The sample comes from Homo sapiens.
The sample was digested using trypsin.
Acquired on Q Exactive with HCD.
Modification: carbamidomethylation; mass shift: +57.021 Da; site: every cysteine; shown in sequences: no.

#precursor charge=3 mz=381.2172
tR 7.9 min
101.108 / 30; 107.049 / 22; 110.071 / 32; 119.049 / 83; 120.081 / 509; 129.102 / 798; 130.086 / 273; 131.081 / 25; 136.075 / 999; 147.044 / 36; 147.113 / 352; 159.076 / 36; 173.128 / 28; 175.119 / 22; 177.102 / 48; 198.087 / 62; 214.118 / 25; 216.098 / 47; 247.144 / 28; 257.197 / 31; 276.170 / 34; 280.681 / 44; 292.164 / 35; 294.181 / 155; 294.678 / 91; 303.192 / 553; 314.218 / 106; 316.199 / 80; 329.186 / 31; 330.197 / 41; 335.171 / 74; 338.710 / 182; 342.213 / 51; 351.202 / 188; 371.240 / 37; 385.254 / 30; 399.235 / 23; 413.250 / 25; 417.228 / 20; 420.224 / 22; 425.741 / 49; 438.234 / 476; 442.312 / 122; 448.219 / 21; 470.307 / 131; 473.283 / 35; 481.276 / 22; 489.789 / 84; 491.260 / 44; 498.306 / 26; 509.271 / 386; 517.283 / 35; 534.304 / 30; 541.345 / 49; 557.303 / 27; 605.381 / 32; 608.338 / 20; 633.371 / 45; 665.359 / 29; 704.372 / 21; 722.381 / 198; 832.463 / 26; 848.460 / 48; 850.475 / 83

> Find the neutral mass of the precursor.
Taking the proton mass 1.00728 off the m/z and then multiplying by 3 gives 1140.630 Da.

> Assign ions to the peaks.
y1 147.11
y2 294.18
y3 351.20
y4 438.23
y5 509.27
y6 608.34
y7 665.36
y8 722.38
y9 850.48
y9 2+ 425.74
y10 2+ 489.79
b2 292.16
b5 534.30
b6 633.37
b9 848.46
y1-H2O 129.10
y1-NH3 130.09
y2-H2O 276.17
y4-H2O 420.22
y5-H2O 491.26
y8-H2O 704.37
y9-H2O 832.46
y9-NH3 2+ 417.23
y10-NH3 2+ 481.28
AS-CO internal 131.08
AS internal 159.08
ASG-H2O internal 198.09
GGV internal 214.12
ASG internal 216.10
KK internal 257.20
KKG internal 314.22
KGGV internal 342.21
KKGG internal 371.24
imm. K 101.11
imm. F 120.08
imm. Y 136.08

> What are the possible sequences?
* YKKGGVASGFK - 0.99

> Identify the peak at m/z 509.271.
m/z 509.271, ion y5, the last 5 residues (ASGFK), charge 1+.

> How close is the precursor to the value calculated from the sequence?
Error in ppm: +0.5 (calculated m/z 381.2170).

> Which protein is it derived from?
Gelsolin (GSN, P06396), residues 167 to 177 (not unique: other genes encoding it, 1).

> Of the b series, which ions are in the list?
b2, b5, b6 and b9.